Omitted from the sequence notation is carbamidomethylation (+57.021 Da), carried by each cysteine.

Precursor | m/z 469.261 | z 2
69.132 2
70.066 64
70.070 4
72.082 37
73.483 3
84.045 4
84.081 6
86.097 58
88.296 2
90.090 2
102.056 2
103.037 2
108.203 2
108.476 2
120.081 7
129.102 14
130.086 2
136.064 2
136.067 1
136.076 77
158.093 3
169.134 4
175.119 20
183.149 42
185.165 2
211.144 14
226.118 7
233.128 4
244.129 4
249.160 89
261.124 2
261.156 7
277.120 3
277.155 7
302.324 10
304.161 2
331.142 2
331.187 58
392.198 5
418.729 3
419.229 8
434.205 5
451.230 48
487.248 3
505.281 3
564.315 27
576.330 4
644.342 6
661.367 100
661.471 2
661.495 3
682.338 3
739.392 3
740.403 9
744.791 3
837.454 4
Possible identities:
1. YIPIFER (0.50)
2. YIPLFER (0.50)
Leucine and isoleucine cannot be told apart here.
Peak assignments (top candidate):
175.119	y1
304.161	y2
451.230	y3
564.315	y4
661.367	y5
331.187	y5++
277.155	b2
158.093	y1-NH3
434.205	y3-NH3
644.342	y5-NH3
249.160	a2
183.149	int IP-CO
211.144	int IP
277.120	int FE
70.066	immonium P
84.045	immonium E-H2O
86.097	immonium L/I
102.056	immonium E
120.081	immonium F
136.076	immonium Y

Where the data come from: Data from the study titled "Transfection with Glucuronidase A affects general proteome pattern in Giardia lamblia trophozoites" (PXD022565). Sample origin: Giardia duodenalis assemblage B. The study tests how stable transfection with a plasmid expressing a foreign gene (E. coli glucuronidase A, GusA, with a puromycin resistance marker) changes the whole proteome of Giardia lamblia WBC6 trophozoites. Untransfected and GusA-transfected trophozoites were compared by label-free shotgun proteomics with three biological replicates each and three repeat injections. Trophozoite pellets lysed in 8 M urea, reduced, alkylated, acetone precipitated, trypsin digested; 500 ng injected in triplicate on EASY-nLC 1000 C18 60 min gradient, Q Exactive HF, top-15 data-dependent acquisition. The sample: strain: WBC6; material: trophozoites; genotype: wild type (untransfected); medium: modified TYI-S-33. Protein digestion was performed with trypsin. Tandem mass spectra were obtained on Q Exactive HF by means of HCD fragmentation.